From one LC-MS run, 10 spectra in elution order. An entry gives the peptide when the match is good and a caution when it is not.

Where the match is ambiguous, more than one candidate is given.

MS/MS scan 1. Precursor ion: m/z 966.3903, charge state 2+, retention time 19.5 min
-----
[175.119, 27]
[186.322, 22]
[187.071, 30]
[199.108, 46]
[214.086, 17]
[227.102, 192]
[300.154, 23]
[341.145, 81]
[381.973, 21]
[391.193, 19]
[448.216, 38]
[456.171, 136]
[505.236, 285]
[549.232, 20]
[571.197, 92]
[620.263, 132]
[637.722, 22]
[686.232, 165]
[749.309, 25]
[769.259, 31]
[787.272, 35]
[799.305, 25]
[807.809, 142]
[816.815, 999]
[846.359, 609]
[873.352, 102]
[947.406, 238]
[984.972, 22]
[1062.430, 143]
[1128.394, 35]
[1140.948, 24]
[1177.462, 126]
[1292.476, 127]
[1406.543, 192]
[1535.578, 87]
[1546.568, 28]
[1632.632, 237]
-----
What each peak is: none made
Best match: unidentified

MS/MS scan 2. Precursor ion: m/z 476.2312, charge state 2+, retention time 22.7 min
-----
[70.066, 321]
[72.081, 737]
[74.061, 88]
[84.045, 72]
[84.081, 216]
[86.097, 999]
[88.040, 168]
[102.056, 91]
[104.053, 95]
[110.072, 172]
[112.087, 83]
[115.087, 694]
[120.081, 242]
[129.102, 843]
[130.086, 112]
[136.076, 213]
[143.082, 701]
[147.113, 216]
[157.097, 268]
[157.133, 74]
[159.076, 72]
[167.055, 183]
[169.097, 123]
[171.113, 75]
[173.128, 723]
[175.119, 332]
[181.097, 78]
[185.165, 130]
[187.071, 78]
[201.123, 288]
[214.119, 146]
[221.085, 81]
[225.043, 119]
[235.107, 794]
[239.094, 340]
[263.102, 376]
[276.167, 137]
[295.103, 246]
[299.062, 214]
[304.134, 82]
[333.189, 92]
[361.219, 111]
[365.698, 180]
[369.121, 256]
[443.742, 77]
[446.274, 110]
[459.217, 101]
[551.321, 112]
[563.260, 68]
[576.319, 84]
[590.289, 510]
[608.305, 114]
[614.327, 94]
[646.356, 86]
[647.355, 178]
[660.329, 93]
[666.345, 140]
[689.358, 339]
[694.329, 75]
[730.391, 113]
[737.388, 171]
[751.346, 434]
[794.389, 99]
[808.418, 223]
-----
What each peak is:
72.081  Imm-V
74.061  Imm-T
84.045  Imm-E-18
88.040  a1
102.056  Imm-E
112.087  Imm-R-17
120.081  Imm-F
175.119  y1
235.107  a2
263.102  b2
276.167  y2
459.217  y4-17
590.289  y5
689.358  y6
Best match: DFVNAETR
Reliability: tentative
Other possibilities: none close
Probably mixed in: GVM[Oxidation]AELTGR (2+, m/z 475.24): b2 157.097, b3 304.134, y3 333.189, y4 446.274, y6 646.356

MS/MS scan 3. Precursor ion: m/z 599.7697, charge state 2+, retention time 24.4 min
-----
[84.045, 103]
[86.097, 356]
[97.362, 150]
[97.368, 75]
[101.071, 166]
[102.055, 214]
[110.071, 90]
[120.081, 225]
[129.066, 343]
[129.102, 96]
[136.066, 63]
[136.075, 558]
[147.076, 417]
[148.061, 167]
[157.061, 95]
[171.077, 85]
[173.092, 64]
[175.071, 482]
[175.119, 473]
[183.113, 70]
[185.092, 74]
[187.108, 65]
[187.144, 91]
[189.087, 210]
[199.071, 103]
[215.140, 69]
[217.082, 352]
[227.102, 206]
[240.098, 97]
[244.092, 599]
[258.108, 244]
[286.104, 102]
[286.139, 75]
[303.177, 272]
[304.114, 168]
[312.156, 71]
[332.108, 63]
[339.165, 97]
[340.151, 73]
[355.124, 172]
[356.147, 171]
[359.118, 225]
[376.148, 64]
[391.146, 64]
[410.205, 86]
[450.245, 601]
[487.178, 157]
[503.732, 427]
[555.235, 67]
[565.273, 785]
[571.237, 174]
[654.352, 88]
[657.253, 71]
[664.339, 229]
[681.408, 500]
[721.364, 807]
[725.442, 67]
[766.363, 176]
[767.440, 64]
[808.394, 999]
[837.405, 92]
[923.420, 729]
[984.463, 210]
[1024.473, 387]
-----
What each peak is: none made
Best match: unknown

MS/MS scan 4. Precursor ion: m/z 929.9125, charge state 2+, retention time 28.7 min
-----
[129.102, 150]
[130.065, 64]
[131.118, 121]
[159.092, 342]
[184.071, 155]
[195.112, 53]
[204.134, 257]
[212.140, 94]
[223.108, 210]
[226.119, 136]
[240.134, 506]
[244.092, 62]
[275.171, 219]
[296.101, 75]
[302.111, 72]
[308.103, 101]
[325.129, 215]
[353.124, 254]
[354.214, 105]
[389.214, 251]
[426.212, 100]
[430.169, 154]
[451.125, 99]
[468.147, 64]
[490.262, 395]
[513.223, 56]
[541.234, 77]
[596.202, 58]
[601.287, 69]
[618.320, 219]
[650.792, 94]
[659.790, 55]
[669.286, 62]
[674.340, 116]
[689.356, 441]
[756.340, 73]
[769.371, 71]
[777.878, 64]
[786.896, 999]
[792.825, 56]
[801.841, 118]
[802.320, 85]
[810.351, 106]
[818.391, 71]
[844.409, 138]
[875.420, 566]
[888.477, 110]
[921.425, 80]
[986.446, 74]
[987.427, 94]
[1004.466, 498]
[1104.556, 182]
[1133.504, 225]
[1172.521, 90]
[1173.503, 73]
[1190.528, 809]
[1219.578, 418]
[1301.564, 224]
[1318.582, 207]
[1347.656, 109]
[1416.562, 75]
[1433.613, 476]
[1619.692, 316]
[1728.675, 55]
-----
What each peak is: none made
Best match: unidentified

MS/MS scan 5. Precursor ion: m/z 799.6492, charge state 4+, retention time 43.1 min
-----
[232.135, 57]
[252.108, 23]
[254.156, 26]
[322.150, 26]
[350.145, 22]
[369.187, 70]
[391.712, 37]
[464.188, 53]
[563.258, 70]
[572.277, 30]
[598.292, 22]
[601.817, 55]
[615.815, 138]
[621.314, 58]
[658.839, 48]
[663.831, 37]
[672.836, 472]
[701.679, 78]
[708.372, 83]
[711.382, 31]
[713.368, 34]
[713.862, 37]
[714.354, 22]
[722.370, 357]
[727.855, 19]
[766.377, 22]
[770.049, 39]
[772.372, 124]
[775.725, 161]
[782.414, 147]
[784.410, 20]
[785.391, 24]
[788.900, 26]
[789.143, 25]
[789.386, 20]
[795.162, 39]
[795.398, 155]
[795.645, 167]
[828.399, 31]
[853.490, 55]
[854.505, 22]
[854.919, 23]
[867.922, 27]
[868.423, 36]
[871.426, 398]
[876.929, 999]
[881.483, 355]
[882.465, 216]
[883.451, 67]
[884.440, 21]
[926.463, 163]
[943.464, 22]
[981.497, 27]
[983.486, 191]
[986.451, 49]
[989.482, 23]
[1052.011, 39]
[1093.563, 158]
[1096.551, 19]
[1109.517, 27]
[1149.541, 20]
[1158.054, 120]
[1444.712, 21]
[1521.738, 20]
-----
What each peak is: none made
Best match: no peptide assigned

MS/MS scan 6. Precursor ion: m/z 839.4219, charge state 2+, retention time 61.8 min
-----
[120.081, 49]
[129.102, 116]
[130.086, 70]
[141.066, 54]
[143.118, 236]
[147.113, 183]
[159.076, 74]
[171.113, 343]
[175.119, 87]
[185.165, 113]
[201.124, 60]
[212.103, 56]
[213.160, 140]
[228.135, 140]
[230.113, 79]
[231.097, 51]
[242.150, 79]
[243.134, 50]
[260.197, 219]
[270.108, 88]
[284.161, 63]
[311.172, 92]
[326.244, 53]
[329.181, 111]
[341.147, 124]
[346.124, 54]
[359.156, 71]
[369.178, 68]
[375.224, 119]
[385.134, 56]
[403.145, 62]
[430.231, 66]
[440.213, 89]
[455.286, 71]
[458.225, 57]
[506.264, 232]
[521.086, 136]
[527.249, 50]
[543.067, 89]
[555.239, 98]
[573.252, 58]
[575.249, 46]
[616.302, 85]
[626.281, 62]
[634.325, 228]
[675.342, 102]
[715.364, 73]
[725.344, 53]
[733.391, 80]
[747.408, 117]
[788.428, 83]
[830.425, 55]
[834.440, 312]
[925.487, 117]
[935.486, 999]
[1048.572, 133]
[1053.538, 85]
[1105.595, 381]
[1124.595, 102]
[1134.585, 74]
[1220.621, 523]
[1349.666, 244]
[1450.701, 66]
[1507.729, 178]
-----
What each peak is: none made
Best match: no reliable match

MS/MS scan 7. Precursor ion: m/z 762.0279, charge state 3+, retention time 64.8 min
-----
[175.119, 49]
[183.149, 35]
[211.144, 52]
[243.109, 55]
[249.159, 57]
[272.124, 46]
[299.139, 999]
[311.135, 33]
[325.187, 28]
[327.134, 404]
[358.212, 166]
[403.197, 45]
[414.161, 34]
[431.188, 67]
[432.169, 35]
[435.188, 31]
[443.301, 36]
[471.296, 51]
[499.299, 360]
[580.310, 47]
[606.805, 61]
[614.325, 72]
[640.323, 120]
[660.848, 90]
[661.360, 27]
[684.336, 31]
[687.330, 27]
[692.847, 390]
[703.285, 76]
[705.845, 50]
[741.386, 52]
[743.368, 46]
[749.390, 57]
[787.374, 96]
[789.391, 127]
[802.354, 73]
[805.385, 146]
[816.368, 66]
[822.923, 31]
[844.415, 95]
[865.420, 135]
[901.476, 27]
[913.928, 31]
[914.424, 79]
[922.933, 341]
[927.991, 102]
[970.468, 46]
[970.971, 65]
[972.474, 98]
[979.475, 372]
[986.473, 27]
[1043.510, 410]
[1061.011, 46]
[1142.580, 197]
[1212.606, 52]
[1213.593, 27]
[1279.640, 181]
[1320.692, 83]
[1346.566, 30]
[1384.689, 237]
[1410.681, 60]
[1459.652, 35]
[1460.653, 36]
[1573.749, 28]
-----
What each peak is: none made
Best match: no confident match

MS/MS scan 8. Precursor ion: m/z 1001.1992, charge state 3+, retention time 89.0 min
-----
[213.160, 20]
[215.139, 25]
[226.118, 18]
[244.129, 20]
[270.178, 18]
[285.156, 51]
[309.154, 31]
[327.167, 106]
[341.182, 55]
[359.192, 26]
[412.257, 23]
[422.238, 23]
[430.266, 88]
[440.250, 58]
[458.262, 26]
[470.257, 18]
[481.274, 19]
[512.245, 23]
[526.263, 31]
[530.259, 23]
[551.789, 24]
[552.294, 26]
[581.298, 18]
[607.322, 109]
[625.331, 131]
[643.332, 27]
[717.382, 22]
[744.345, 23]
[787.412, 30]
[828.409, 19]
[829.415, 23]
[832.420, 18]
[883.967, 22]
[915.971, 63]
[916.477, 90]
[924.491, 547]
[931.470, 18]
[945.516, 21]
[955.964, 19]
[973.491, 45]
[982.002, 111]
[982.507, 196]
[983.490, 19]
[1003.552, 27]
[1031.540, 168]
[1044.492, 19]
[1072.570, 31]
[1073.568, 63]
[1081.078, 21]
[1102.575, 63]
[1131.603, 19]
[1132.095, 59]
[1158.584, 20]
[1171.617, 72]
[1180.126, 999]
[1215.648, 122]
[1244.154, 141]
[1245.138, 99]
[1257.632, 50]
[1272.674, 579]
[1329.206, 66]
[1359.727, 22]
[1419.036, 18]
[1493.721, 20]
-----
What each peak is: none made
Best match: no confident match

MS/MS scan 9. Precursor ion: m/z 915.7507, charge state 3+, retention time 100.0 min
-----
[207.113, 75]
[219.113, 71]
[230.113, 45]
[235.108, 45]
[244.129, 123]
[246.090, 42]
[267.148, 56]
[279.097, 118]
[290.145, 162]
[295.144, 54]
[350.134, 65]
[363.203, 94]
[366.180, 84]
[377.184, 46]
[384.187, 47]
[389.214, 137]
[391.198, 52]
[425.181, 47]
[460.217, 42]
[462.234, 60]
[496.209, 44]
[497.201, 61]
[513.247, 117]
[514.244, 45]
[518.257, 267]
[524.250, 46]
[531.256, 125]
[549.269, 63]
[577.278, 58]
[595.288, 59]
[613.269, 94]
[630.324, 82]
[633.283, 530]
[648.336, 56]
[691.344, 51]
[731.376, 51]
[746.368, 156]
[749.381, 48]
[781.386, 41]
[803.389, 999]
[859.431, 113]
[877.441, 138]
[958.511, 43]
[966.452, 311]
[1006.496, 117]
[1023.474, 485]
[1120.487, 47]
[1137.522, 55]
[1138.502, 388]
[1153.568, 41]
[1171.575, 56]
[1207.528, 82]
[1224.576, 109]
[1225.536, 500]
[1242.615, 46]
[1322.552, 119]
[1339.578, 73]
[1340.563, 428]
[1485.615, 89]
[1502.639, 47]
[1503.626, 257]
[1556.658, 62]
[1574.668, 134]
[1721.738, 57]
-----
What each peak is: none made
Best match: no peptide assigned
Several fragments fit a peptide of similar m/z: SVGFSAVTGAFFAYDSNGYGIDEVDR (3+, m/z 915.42): b3 244.129, y2 290.145, y3 389.214, b4 391.198, y4 518.257, b6 549.269, y5 633.283, b7 648.336, y6 746.368, b8 749.381, y7 803.389, b10 877.441, y8 966.452, y9 1023.474, y10 1137.522, b12 1171.575, b13 1242.615, y12 1339.578, y13 1502.639

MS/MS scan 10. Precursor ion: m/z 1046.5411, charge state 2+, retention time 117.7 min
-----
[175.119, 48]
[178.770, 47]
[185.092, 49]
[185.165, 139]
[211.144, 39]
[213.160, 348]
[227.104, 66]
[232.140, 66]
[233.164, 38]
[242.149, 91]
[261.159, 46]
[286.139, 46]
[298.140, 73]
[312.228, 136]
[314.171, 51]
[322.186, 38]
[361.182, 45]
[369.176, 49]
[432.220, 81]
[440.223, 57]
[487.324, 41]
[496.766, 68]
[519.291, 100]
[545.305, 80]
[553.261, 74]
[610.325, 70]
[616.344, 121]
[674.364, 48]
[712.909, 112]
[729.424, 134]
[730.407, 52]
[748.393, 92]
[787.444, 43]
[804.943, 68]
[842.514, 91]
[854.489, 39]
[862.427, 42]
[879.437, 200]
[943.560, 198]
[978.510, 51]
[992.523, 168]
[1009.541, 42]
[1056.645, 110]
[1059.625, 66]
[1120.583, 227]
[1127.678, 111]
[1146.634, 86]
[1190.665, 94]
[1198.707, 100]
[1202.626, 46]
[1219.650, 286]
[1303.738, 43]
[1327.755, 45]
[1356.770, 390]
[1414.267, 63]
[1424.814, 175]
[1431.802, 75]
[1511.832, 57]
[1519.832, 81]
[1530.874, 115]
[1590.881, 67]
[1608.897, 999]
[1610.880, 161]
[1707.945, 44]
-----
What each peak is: none made
Best match: no confident match

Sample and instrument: Organism(s): Paracoccus denitrificans SD1. Conditions of this sample: material: cells. Protease: trypsin. Fragmentation: HCD; instrument: Orbitrap Exploris 480.